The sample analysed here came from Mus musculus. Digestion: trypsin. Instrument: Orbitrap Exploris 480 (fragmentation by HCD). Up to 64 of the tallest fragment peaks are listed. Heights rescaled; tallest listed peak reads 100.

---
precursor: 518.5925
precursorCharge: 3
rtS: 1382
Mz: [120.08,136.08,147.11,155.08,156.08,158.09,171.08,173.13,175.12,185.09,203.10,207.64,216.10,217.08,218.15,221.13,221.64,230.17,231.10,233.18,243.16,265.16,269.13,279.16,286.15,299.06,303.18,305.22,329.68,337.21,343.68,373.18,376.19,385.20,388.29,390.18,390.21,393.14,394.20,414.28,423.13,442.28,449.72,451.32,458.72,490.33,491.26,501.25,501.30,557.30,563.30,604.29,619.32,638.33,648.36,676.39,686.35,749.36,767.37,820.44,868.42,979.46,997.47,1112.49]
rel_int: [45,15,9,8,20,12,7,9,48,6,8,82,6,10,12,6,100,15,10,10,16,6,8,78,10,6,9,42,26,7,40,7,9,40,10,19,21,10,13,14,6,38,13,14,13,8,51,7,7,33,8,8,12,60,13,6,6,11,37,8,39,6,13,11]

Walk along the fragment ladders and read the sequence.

The precursor ion at m/z 518.5925 carries charge 3+, so its neutral mass is 1552.756 Da.

For the y series, read from the C-terminus and start from water plus a proton (19.018):
y1 175.12: +156.10 = R
y2 303.18: +128.06 = Q
y3 390.21: +87.03 = S
y4 491.26: +101.05 = T
y5 638.33: +147.07 = F
y6 767.37: +129.04 = E
y7 868.42: +101.05 = T
y8 997.47: +129.05 = E
y9 1112.49: +115.02 = D
From the last y ion to the whole peptide (MH+): 441.27 = H with the terminal +304.21

b series from the N-terminal end, starting value H+ (1.007):
b1 442.28: +441.27 = H with the terminal +304.21
b2 557.30: +115.02 = D
b3 686.35: +129.05 = E

Match = (tmtpro)-HDETEFTSQR, mass (calc.) = 1552.744 Da.

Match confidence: 99%
Peaks accounted for: 120.08: immonium F, 158.09: y1-17, 175.12: y1, 203.10: int. ET-28, 216.10: int. SQ, 221.64: b1(2+), 231.10: int. ET, 279.16: b2(2+), 286.15: y2-17, 303.18: y2, 305.22: whole tag, 343.68: b3(2+), 373.18: y3-17, 385.20: b4-18(2+), 390.21: y3, 394.20: b4(2+), 414.28: a1, 442.28: b1, 449.72: b5-18(2+), 458.72: b5(2+), 491.26: y4, 557.30: b2, 638.33: y5, 686.35: b3, 749.36: y6-18, 767.37: y6, 868.42: y7, 979.46: y8-18, 997.47: y8, 1112.49: y9